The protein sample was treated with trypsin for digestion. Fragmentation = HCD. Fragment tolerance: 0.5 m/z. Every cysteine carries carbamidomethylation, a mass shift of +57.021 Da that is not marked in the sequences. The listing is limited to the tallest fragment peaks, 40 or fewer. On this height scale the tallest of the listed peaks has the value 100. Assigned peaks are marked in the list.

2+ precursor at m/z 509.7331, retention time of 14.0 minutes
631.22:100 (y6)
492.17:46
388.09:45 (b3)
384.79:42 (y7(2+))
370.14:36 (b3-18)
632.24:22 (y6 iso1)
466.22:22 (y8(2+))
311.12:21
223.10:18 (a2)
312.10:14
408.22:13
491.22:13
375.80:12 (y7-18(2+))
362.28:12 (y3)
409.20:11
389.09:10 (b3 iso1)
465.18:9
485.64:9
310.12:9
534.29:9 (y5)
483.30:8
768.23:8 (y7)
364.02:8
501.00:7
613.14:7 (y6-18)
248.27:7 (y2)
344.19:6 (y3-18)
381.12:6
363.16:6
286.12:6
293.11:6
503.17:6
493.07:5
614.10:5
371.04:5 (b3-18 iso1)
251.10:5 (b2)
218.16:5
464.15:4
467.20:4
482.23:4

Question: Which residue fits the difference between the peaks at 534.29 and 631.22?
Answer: The interval measures 96.93 and matches proline (P), residue mass 97.05.

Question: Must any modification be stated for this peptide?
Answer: No.

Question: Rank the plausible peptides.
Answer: SYHPGDNTK, probability 99%